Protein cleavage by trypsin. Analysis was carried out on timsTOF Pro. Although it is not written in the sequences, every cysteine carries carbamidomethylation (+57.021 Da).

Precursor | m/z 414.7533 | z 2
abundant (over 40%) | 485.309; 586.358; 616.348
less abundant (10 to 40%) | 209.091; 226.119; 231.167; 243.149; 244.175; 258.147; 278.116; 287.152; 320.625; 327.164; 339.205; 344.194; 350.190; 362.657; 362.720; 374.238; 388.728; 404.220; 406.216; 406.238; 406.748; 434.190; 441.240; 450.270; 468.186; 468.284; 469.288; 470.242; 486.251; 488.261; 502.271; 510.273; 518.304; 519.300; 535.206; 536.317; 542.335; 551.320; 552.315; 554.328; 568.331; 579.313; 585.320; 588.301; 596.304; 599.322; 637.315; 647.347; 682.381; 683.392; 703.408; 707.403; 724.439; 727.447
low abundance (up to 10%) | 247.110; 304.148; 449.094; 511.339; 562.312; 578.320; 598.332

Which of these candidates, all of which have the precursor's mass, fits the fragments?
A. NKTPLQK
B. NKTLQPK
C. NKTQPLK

Which one? A, NKTPLQK. The matched b and y ions number 7 for A, 5 for B and 5 for C.

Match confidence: probable
Peak identities: b2-NH3+ = 226.119; b2+ = 243.149; y2-NH3+ = 258.147; b3-NH3+ = 327.164; internal-PLQ = 339.205; b3+ = 344.194; parent-NH3++ = 406.238; b4+ = 441.240; y4-NH3+ = 468.284; y4+ = 485.309; b5-H2O+ = 536.317; b5+ = 554.328; y5+ = 586.358; b6+ = 682.381